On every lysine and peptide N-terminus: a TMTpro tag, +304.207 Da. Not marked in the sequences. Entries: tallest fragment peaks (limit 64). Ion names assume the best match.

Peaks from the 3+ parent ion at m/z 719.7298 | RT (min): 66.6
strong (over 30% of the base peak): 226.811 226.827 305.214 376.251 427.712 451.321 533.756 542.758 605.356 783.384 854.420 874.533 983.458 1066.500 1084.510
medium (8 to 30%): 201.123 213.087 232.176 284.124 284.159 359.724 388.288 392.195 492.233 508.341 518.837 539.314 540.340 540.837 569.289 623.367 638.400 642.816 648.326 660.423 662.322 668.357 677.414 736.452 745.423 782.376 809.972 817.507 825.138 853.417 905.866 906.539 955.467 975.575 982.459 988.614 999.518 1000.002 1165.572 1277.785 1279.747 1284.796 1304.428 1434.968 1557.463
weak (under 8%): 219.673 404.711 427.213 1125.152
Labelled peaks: 451.321: y1+, 508.341: y2+, 376.251: b1+, 539.314: b2+, 668.357: b3+, 783.384: b4+, 854.420: b5+, 983.458: b6+, 1084.510: b7+, 605.356: y3-NH3+, 359.724: y4-NH3++, 817.507: y5-NH3+, 874.533: y6-NH3+, 1066.500: b7-H2O+, 1165.572: b8-H2O+, 955.467: a6+, 201.123: TV internal, 284.159: TVT[Dehydrated] internal, 305.214: tag ion
Plausible peptides:
1) AYEDAETVT[Dehydrated]GVINGK	moderate, 70%
2) AYEDAET[Dehydrated]VTGVINGK	very low, 10%
3) other	very low, 20%
Same sequence; the site is what is uncertain.
Neutral mass: 2156.168 Da

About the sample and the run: The sample was digested using trypsin. Analysis was carried out on Orbitrap Fusion Lumos.